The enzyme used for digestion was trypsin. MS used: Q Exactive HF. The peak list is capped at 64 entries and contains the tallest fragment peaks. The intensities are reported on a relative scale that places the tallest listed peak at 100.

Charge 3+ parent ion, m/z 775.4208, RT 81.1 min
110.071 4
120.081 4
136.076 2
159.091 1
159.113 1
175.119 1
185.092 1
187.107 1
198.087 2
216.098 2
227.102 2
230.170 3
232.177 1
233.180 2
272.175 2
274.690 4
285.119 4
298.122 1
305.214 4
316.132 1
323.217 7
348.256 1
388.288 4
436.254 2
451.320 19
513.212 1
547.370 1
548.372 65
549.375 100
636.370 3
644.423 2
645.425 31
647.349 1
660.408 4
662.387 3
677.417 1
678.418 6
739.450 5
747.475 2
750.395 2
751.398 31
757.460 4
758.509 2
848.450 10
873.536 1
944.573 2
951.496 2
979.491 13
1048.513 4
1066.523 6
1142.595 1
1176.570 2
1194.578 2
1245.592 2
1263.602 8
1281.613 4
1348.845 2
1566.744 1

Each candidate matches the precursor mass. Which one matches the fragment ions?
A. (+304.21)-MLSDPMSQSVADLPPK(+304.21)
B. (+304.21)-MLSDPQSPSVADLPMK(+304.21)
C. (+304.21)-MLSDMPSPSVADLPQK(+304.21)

Final answer: A, (+304.21)-MLSDPMSQSVADLPPK(+304.21). b and y ions matched in the spectrum: 17 for A, 5 for B and 6 for C.

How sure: secure, 99%
What each peak is: 159.11 (internal SV-CO) | 187.11 (internal SV) | 198.09 (internal SQ-H2O) | 216.10 (internal SQ) | 274.69 (y2++) | 298.12 (internal PMS-H2O) | 305.21 (tag ion) | 316.13 (internal PMS) | 323.22 (y3++) | 436.25 (b1) | 451.32 (y1) | 548.37 (y2) | 636.37 (b3) | 645.43 (y3) | 751.40 (b4) | 758.51 (y4) | 848.45 (b5) | 873.54 (y5) | 944.57 (y6) | 951.50 (a6) | 979.49 (b6) | 1048.51 (b7-H2O) | 1066.52 (b7) | 1176.57 (b8-H2O) | 1194.58 (b8) | 1263.60 (b9-H2O) | 1281.61 (b9) | 1566.74 (b12)